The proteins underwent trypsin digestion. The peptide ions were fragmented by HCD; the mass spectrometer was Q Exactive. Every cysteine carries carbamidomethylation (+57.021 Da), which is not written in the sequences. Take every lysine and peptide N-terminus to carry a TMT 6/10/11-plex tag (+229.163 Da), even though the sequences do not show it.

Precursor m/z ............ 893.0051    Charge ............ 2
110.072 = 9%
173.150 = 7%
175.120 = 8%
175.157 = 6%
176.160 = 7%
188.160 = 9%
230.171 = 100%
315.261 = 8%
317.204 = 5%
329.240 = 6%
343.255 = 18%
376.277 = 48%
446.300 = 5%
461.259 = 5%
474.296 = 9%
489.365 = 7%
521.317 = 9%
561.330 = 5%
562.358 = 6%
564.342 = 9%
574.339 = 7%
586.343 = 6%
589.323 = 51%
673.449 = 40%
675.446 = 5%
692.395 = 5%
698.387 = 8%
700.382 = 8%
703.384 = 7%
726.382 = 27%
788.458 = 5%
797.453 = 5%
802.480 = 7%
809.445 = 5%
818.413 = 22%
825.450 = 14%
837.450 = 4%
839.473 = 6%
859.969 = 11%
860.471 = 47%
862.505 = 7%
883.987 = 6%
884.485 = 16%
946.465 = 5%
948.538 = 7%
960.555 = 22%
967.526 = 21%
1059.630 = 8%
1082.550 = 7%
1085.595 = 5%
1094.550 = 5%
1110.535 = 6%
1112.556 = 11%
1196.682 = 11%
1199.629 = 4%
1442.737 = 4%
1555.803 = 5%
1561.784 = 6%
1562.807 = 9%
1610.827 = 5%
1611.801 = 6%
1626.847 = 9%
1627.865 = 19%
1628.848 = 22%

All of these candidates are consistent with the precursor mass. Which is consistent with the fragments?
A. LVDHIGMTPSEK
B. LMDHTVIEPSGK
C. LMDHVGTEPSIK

Option: C; peptide: LMDHVGTEPSIK. Ion types: b and y; matched: 3 for A, 8 for B and 14 for C.

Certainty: 99%
Peak identities: Imm-H = 110.07 | tag ion = 230.17 | a(1) = 315.26 | b(1) = 343.26 | y(1) = 376.28 | a(2) = 446.30 | b(2) = 474.30 | y(2) = 489.37 | y(8)-H2O^2 = 521.32 | a(3) = 561.33 | b(3) = 589.32 | y(4) = 673.45 | a(4) = 698.39 | b(4) = 726.38 | a(5) = 797.45 | y(5) = 802.48 | b(5) = 825.45 | precursor-H2O^2 = 883.99 | precursor-NH3^2 = 884.49 | y(7) = 960.56 | y(8) = 1059.63 | b(8)-H2O = 1094.55 | b(8) = 1112.56 | y(9) = 1196.68 | y(11) = 1442.74